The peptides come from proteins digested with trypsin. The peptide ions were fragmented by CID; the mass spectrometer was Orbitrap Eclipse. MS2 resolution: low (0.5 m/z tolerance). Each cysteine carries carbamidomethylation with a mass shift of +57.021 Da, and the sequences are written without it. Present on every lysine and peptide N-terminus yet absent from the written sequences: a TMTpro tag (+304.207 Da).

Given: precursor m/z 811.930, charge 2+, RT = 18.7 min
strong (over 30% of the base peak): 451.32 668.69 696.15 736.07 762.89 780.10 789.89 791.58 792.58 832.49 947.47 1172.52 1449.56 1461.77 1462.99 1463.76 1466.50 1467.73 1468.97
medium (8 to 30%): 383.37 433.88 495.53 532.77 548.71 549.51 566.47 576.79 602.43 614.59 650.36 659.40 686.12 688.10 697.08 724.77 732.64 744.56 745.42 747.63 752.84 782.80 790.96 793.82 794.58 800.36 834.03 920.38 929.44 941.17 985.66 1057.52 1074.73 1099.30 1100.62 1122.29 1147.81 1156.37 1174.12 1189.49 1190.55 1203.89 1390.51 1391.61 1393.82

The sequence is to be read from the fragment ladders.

Precursor (2+) at m/z 811.930: neutral mass 1621.845 Da.

y ions in order from the C-terminus, measured from water plus a proton (19.018):
y1 451.32: +432.30 = K(+304.21)
y2 566.47: +115.15 = D
y4 832.49: +266.02 = a mass that would fit E + H
y5 947.47: +114.98 = D
y7 1189.49: +242.02 = a mass that would fit E + L/I, or N + Q
Subtracting the last y ion from MH+: 433.36 = E with the terminal +304.21

From a start of one proton (1.007), the b ions read from the N-terminal end:
b? 920.38: +919.37 = a gap, not read here
b? 1057.52: +137.14 = H
b? 1172.52: +115.00 = D
Gap between the last b ion and the whole peptide (MH+, less water): 432.32 = K(+304.21)

The complement of y 832.49 lies 129.01 from b 920.38: E

That gives E{242.02}DEHDK; these steps do not settle the rest.

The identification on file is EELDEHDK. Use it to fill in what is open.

The gap of 242.02 is EL, calculated 242.127.
Whole peptide: calculated 1621.844 Da, measured 1621.845.

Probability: 95%
Fragment annotation:
451.32 → y1
566.47 → y2
832.49 → y4
920.38 → b5
929.44 → y5-H2O
947.47 → y5
1057.52 → b6
1172.52 → b7
1189.49 → y7